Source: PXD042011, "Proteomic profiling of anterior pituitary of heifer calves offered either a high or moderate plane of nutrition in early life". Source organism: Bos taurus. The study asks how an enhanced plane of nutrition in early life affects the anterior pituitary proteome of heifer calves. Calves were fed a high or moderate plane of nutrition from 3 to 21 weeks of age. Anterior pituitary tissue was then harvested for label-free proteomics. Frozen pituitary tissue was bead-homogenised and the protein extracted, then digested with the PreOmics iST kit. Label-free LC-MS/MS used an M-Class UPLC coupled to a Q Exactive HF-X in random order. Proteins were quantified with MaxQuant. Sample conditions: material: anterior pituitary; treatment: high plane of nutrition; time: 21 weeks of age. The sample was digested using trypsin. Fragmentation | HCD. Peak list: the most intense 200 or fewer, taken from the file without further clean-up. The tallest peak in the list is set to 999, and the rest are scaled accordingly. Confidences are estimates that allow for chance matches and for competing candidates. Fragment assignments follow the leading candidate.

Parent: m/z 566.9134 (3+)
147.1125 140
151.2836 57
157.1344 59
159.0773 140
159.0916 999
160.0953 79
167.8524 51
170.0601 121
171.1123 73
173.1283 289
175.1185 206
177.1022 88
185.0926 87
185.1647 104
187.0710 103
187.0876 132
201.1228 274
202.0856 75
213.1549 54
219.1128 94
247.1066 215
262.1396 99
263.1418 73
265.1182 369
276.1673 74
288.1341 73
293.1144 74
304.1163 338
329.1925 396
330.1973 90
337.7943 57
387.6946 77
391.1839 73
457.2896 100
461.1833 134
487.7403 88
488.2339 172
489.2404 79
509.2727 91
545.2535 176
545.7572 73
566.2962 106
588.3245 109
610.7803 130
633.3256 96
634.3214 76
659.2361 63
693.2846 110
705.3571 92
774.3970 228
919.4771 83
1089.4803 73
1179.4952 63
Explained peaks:
m/z 159.0916: immonium W
m/z 329.1925: y(3)
m/z 265.1182: a(2)
m/z 774.3970: y(7)
m/z 175.1185: y(1)
m/z 545.2535: y(10) 2+
m/z 159.0773: int DA-CO
m/z 461.1833: b(3)-H2O
m/z 610.7803: y(11) 2+
m/z 588.3245: y(5)
m/z 187.0710: int DA
m/z 457.2896: y(4)
m/z 330.1973: y(3) iso1
m/z 487.7403: y(9) 2+
m/z 160.0953: immonium W iso1
m/z 387.6946: y(7) 2+
m/z 293.1144: b(2)
m/z 1089.4803: y(10)
m/z 545.7572: y(10) 2+ iso1
Candidates: {"EYWMDAEGEMKPGR": 0.99}
Intensity explained: 49%; Cleavages seen: 9 of 13; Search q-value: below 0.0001; From protein: Activated RNA polymerase II transcriptional coactivator p15 (SUB1, A0A3Q1MMQ9); Species: Bos taurus; Precursor neutral mass: 1697.718 Da